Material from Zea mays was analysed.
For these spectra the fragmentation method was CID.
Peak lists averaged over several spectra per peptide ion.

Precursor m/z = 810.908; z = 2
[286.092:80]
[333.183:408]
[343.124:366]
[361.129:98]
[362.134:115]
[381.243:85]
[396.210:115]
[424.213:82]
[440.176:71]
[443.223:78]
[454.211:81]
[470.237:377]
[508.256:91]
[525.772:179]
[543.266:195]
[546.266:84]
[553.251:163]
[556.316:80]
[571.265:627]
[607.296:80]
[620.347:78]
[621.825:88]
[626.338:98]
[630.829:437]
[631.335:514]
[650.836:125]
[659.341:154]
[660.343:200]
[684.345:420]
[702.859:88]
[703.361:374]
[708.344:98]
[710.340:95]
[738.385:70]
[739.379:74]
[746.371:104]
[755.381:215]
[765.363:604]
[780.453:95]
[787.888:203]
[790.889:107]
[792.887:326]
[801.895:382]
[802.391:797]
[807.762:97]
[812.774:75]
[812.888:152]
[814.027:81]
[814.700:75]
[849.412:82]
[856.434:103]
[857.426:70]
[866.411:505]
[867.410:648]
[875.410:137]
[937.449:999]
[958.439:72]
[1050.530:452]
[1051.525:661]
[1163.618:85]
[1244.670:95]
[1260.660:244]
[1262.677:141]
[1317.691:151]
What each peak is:
333.183: y3
343.124: b4-H2O
361.129: b4
381.243: GPLL internal
440.176: b5-H2O
470.237: y4
525.772: y10++
543.266: a6
553.251: b6-H2O
571.265: b6
607.296: y5
621.825: y12-H2O++
630.829: y12++
631.335: y12++ 13C
650.836: y13-NH3++
659.341: y13++
684.345: b7
702.859: y14++
708.344: y6
746.371: y15++
755.381: b8
765.363: y7
801.895: precursor-H2O++
802.391: precursor-NH3++
856.434: b9
857.426: b9 13C
866.411: y8
937.449: y9
1050.530: y10
1163.618: y11
1260.660: y12
1317.691: y13
Hits:
1) [Acetyl]-SSSGPLLATGTHHTGR (0.99)
Modifications: acetylation on the N-terminus
Chemical formula: C67H109N23O24
Explained intensity: 66%
Bond coverage: 13 of 15